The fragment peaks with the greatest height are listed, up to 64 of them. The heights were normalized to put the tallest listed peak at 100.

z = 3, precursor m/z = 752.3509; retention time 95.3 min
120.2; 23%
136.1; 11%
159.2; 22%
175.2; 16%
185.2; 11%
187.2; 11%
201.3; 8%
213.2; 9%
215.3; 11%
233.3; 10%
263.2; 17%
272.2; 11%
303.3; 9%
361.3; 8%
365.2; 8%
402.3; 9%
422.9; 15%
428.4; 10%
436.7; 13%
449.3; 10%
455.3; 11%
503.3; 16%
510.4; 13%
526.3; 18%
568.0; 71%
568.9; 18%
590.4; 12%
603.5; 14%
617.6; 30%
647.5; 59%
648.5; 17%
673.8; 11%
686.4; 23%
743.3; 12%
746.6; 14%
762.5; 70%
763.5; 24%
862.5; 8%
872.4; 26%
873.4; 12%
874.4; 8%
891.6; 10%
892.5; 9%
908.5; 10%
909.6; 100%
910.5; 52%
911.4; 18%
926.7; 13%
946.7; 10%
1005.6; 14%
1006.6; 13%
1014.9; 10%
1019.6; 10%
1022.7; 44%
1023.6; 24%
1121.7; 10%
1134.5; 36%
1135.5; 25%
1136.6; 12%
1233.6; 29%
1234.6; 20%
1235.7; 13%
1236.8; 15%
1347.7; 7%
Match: M(ox)HGLAC(cam)WFDVLFDGSTVQR
P(correct): 99%
Chemical formula: C100H147N27O29S2
Matched intensity: 72%
Backbone bonds with an ion: 15 of 18
Precursor neutral mass: 2254.031 Da
Order not shown by the fragments: M1-L4
What each peak is: [(175.2, "y1"), (303.3, "y2"), (402.3, "y3"), (503.3, "y4"), (590.4, "y5"), (647.5, "y6"), (762.5, "y7"), (909.6, "y8"), (1022.7, "y9"), (1121.7, "y10"), (1236.8, "y11"), (455.3, "b4"), (526.3, "b5"), (686.4, "b6"), (872.4, "b7"), (1019.6, "b8"), (510.4, "b8 2+"), (1134.5, "b9"), (568.0, "b9 2+"), (1233.6, "b10"), (617.6, "b10 2+"), (673.8, "b11 2+"), (1005.6, "y9-NH3"), (746.6, "precursor-H2O 3+"), (120.2, "Imm-F"), (159.2, "Imm-W"), (648.5, "y6 isotope"), (763.5, "y7 isotope"), (873.4, "b7 isotope"), (910.5, "y8 isotope"), (1023.6, "y9 isotope"), (1135.5, "b9 isotope"), (1234.6, "b10 isotope")]

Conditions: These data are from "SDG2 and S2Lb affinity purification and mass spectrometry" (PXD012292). The biological material was derived from Arabidopsis thaliana. Sample details: material: seedlings; time: 10 days old. The protease used was trypsin. Instrument = Orbitrap Fusion. Fragments were measured at unit resolution, so match them within 0.5 m/z.